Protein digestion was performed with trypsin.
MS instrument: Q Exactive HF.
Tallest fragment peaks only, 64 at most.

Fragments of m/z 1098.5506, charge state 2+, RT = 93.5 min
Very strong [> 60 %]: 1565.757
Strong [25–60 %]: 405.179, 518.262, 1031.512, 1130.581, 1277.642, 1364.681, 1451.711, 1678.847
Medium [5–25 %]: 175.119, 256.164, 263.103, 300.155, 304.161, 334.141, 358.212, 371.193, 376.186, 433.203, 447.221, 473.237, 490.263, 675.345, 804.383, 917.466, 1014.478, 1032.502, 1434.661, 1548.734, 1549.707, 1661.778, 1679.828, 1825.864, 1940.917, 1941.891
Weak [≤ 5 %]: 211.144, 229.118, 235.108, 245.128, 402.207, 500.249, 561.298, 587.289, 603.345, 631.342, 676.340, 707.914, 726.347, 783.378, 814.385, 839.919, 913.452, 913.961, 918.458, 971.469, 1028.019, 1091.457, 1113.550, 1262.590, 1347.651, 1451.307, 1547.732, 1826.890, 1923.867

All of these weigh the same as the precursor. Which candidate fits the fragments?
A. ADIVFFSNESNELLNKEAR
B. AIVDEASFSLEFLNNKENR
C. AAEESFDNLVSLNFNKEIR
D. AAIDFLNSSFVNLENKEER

The answer is AAIDFLNSSFVNLENKEER, option D. b and y ions matched to peaks: 2 for A, 1 for B, 1 for C and 23 for D.

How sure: 0.99
Peaks accounted for:
1565.757	y13
1451.711	y12
1031.512	y8
1364.681	y11
1130.581	y9
1277.642	y10
1678.847	y14
518.262	b5
1548.734	y13-NH3
371.193	b4
675.345	y5
804.383	y6
304.161	y2
917.466	y7
447.221	internal AIDF
376.186	internal IDF
1940.917	y16
490.263	a5
433.203	y3
1014.478	y8-NH3
263.103	internal DF
300.155	internal AID
175.119	y1
1434.661	y12-NH3
256.164	b3
229.118	internal ID
631.342	b6
1547.732	y13-H2O
1347.651	y11-NH3
839.919	y14^2
913.961	y15^2+i
783.378	y13^2
561.298	y4
235.108	internal SF
1262.590	b12-NH3
913.452	y15^2
1113.550	y9-NH3
726.347	y12^2
603.345	a6
500.249	b5-H2O